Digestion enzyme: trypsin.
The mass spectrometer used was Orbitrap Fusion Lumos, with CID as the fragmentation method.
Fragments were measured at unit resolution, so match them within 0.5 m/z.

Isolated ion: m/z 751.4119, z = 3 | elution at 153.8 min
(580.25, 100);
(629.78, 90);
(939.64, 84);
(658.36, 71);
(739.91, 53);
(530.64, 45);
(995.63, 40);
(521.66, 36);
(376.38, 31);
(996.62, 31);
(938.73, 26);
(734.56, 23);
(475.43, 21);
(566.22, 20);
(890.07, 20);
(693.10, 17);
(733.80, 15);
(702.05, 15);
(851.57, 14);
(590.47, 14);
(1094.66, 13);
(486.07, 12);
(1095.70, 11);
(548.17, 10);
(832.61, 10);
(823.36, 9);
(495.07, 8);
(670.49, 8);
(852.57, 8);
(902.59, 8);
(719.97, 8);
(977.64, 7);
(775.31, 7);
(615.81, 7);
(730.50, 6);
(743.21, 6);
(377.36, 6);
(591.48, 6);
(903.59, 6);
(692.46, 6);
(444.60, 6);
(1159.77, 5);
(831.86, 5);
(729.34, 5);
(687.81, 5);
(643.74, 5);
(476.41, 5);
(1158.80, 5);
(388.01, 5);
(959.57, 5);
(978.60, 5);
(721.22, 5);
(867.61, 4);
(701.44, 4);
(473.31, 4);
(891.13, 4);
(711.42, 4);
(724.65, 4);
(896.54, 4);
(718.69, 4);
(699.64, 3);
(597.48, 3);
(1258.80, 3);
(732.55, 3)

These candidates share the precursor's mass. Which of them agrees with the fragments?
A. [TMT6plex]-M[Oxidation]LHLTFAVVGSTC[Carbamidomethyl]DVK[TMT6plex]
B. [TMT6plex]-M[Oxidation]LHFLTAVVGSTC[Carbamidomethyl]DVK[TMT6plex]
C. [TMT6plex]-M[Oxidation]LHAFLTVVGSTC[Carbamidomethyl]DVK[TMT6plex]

B = [TMT6plex]-M[Oxidation]LHFLTAVVGSTC[Carbamidomethyl]DVK[TMT6plex].

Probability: 0.99
Peaks accounted for: 376.38 (y1) | 475.43 (y2) | 476.41 (y2 isotope) | 495.07 (b6^2+) | 530.64 (b7^2+) | 548.17 (y8^2+) | 580.25 (b8^2+) | 590.47 (y3) | 591.48 (y3 isotope) | 597.48 (y9^2+) | 629.78 (b9^2+) | 658.36 (b10^2+) | 692.46 (b11-H2O^2+) | 701.44 (b11^2+) | 732.55 (y4-H2O) | 739.91 (y12^2+) | 851.57 (y5) | 852.57 (y5 isotope) | 938.73 (y15^2+) | 977.64 (y7-H2O) | 995.63 (y7) | 996.62 (y7 isotope) | 1094.66 (y8) | 1095.70 (y8 isotope) | 1158.80 (b8)